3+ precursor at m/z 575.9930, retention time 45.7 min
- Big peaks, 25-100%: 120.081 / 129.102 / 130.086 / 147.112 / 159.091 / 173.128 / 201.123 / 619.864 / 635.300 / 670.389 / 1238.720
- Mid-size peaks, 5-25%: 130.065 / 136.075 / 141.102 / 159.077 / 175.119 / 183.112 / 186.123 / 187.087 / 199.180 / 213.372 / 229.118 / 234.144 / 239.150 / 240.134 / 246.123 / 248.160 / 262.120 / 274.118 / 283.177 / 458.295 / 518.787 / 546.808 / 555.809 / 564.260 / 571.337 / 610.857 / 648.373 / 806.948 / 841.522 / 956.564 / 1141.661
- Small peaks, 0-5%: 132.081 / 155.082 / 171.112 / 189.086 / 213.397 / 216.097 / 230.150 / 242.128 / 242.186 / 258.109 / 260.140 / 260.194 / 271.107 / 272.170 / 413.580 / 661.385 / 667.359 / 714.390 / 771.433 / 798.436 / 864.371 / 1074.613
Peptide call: ISWTPGKDNLRPITK (secure, 99%)
Mods: none
Theoretical neutral mass: 1724.9574 Da
Mass error: -0.1 ppm
Protein: Uncharacterized protein (DPMN_120487, A0A9D4GJW0)
Measured neutral mass: 1724.957 Da
Residues the ladder does not order: G6-K7, N9-R11, P12-I13
Identified fragments:
147.112 y(1)
248.160 y(2)
458.295 y(4)
841.522 y(7)
956.564 y(8)
1141.661 y(10)
571.337 y(10)^2
1238.720 y(11)
619.864 y(11)^2
670.389 y(12)^2
806.948 y(14)^2
201.123 b(2)
129.102 y(1)-18
130.086 y(1)-17
230.150 y(2)-18
610.857 y(11)-18^2
661.385 y(12)-18^2
798.436 y(14)-17^2
183.112 b(2)-18
173.128 a(2)
155.082 int(PG)
186.123 int(GK)
246.123 int(SW-28)
274.118 int(SW)
283.177 int(PGK)
159.091 W immonium

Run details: Taxonomy: Dreissena polymorpha. Proteolytic enzyme: trypsin. Which instrument? Q Exactive HF.